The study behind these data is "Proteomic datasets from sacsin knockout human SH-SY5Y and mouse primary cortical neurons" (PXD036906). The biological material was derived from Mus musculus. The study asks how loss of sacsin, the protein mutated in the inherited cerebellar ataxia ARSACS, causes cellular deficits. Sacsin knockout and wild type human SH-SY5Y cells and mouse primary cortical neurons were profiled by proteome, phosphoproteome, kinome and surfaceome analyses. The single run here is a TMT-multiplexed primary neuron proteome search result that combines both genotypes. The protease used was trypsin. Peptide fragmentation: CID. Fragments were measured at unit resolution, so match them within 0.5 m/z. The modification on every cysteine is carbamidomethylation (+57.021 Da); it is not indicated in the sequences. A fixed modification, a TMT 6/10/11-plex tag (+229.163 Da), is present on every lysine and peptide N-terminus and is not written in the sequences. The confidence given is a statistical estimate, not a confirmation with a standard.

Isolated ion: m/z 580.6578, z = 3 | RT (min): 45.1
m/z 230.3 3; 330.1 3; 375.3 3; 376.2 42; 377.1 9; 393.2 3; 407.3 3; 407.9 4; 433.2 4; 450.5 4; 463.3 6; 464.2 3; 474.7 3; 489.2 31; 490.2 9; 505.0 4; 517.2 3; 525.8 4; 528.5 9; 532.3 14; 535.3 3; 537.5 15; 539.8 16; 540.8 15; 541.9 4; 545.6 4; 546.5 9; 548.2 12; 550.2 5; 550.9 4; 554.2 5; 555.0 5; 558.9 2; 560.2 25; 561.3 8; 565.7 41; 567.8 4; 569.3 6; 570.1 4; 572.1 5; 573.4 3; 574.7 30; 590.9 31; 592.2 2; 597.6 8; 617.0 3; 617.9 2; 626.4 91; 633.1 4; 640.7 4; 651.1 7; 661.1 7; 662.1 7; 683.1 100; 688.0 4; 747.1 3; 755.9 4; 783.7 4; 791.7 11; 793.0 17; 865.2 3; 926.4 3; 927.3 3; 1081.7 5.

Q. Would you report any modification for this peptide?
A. None to report.

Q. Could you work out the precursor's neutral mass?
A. Mass (neutral) 1738.952 Da, computed as (m/z − 1.00728) × 3.

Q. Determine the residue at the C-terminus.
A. K (lysine).

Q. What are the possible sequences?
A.
1. AYTNGESEVAIK: 99%

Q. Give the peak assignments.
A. y1+ (376.2) | y1+ isotope (377.1) | b6++ (433.2) | y2+ (489.2) | y2+ isotope (490.2) | b8-H2O++ (532.3) | b3-NH3+ (548.2) | y3+ (560.2) | y3+ isotope (561.3) | parent-H2O+++ (574.7) | b9++ (590.9) | b10++ (626.4) | b11++ (683.1) | b6+ (865.2)